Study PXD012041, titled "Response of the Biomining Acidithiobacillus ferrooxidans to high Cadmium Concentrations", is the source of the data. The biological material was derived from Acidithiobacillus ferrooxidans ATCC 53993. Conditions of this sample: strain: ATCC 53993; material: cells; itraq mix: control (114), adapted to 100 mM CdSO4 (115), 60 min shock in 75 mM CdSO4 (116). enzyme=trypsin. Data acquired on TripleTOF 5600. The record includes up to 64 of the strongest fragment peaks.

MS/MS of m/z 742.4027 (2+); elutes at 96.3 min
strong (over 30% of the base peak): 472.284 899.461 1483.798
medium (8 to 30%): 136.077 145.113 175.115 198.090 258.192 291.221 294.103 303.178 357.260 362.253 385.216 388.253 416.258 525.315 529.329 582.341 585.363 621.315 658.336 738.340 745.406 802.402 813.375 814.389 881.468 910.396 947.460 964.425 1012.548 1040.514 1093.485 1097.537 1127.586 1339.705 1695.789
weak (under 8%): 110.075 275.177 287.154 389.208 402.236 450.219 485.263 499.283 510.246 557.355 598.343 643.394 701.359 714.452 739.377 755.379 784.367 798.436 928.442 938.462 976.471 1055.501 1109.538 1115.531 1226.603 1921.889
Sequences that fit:
1. (+144.10)-LVDLPGYGYAK(+144.10) | 90%
Modifications: an iTRAQ 4-plex tag on the N-terminus and an iTRAQ 4-plex tag on K11
Backbone bonds with an ion: 9 of 10
From protein: Probable GTP-binding protein EngB (engB, A0A179BNT1)
Residues: 84-94
Protein's organism: Acidithiobacillus ferrooxidans
Marked peaks:
Imm-Y: 136.077
b1: 258.192
b2: 357.260
y2: 362.253
b3: 472.284
y3: 525.315
y4: 582.341
b4: 585.363
y5: 745.406
y6: 802.402
y7: 899.461
y8: 1012.548
y9: 1127.586